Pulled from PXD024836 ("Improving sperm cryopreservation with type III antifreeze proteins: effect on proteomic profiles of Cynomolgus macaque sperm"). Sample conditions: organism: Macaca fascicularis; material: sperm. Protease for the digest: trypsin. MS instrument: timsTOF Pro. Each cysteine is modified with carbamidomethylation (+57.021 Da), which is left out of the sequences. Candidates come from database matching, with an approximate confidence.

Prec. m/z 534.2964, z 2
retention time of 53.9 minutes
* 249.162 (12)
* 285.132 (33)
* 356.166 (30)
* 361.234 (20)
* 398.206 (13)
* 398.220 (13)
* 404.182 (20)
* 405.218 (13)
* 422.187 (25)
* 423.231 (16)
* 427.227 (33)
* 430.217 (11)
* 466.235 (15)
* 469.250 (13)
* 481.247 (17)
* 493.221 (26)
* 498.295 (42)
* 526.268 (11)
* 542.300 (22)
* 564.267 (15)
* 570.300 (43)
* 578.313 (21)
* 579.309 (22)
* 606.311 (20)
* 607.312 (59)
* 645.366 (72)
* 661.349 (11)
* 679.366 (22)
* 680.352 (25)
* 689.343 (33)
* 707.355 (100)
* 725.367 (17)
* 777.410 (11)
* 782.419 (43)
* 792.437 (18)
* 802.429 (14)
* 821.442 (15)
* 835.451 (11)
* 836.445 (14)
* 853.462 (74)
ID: TLAHFHLTK, almost certain, 99%
Chemical formula: C50H78N14O12; Calculated monoisotopic mass: 1066.5924 Da; Intensity explained: 63%; Observed mass: 1066.578 Da
Marked peaks: y4 (498.295); y5 (645.366); y6 (782.419); y7 (853.462); y7 2+ (427.227); b4 (423.231); b5 (570.300); b6 (707.355); y7-H2O (835.451); y7-NH3 (836.445); b4-H2O (405.218); b6-H2O (689.343); b7-H2O (802.429); a5 (542.300); a6 (679.366); internal HF (285.132); internal AHF (356.166); internal HFH (422.187); internal LAHF (469.250)